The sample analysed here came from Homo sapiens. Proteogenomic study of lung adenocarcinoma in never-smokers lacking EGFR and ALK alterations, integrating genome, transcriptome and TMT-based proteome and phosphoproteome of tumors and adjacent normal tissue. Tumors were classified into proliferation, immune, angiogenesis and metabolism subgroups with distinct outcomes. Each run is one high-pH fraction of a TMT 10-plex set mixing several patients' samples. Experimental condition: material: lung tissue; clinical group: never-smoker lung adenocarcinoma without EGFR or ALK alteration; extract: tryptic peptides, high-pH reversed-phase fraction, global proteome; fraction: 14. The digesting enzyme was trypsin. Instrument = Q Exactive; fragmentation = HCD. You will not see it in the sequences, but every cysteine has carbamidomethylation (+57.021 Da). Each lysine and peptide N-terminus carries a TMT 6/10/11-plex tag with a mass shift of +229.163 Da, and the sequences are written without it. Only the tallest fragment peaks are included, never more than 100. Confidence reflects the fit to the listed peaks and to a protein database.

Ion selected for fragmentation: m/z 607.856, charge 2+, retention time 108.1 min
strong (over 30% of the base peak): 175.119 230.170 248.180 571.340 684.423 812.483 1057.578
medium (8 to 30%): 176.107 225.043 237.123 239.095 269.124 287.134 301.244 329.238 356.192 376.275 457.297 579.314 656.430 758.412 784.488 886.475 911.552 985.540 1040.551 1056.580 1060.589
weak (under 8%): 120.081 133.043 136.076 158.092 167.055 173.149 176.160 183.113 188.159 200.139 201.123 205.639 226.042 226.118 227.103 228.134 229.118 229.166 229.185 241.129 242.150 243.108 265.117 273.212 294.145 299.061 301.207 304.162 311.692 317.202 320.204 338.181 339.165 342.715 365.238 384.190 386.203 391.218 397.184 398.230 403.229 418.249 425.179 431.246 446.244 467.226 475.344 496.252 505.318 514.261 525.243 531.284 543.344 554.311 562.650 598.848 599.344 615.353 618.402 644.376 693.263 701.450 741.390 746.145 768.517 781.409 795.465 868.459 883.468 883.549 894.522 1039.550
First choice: VQNLQVER [almost certain, 99%]
Mods: only the fixed ones; Monoisotopic mass: 1213.6982 Da; Share of listed intensity explained: 53%; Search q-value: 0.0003; Protein match: Calmin (CLMN, Q96JQ2); Residues whose order the peaks leave open: none
Ion assignments:
| m/z | ion |
|---|---|
| 230.170 | tag ion |
| 175.119 | y1 |
| 571.340 | b3 |
| 812.483 | b5 |
| 684.423 | b4 |
| 886.475 | y7 |
| 329.238 | b1 |
| 457.297 | b2 |
| 301.244 | a1 |
| 656.430 | a4 |
| 911.552 | b6 |
| 758.412 | y6 |
| 356.192 | internal-QNL |
| 287.134 | y2-NH3 |
| 784.488 | a5 |
| 158.092 | y1-NH3 |
| 543.344 | a3 |
| 599.344 | p-NH3(2+) |
| 403.229 | y3 |
| 894.522 | b6-NH3 |
| 741.390 | y6-NH3 |
| 868.459 | y7-H2O |
| 386.203 | y3-NH3 |
| 644.376 | y5 |
| 531.284 | y4 |
| 554.311 | b3-NH3 |
| 514.261 | y4-NH3 |
| 598.848 | p-H2O(2+) |
| 304.162 | y2 |